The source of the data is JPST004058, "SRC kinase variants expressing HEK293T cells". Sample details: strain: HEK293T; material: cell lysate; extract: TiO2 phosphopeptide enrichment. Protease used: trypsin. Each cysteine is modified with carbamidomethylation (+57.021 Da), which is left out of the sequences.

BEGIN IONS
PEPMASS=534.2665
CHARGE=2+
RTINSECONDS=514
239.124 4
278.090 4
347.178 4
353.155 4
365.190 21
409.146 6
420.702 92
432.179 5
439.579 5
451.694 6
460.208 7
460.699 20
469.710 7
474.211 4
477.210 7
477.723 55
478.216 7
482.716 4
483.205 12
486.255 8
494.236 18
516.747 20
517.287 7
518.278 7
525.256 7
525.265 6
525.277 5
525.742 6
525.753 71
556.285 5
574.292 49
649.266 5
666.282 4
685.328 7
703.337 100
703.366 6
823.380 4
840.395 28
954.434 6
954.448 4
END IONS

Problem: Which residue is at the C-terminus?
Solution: The residue is arginine (R).

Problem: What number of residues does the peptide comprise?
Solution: Residue count: 9.

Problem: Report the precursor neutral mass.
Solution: 1066.518 Da; that is (m/z − 1.00728) times 2.

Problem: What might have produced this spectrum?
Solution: INHEGEVNR (0.99)

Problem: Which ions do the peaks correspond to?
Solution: 347.178 is b3-18, 365.190 is b3, 420.702 is y7^2, 477.210 is b4-17, 477.723 is y8^2, 494.236 is b4, 525.256 is prec-18^2, 525.753 is prec-17^2, 556.285 is y5-18, 574.292 is y5, 685.328 is y6-18, 703.337 is y6, 823.380 is y7-17, 840.395 is y7, 954.434 is y8

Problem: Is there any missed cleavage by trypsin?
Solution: There are none.